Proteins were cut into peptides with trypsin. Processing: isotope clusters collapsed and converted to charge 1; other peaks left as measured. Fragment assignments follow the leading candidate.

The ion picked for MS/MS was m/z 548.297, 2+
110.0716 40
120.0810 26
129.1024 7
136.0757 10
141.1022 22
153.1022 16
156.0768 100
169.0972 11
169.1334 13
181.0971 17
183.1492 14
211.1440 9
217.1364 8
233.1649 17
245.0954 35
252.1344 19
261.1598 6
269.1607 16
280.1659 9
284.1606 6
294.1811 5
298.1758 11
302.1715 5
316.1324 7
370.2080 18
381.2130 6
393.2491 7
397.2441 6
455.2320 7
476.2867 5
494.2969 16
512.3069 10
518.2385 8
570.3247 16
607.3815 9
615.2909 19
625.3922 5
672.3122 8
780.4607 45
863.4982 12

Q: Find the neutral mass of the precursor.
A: In daltons, 1094.579, from (m/z − 1.00728) × 2.

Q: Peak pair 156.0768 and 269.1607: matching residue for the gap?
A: The interval measures 113.0839 and matches leucine or isoleucine (L/I), residue mass 113.0841.

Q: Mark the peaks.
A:
110.0716  imm H
141.1022  a2+
156.0768  y1+
169.0972  b2+
183.1492  internal PI-CO
211.1440  internal PI
245.0954  internal PM[Oxidation]
252.1344  b3-CH4SO+
269.1607  y2+
280.1659  internal PIS-H2O
284.1606  internal SIT-H2O
298.1758  internal PIS
302.1715  internal SIT
316.1324  b3+
370.2080  y3+
455.2320  internal PM[Oxidation]PI
512.3069  internal PISIT
570.3247  y5+
625.3922  internal PISITL
780.4607  y7+
863.4982  y8-CH4SO+

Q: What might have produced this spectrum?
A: APM[Oxidation]PISITLH 0.99

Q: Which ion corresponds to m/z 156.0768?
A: m/z 156.0768 is y1+: the last residue (H), charge 1+.

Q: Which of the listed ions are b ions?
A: b2 and b3.

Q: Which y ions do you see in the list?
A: y1, y2, y3, y5 and y7.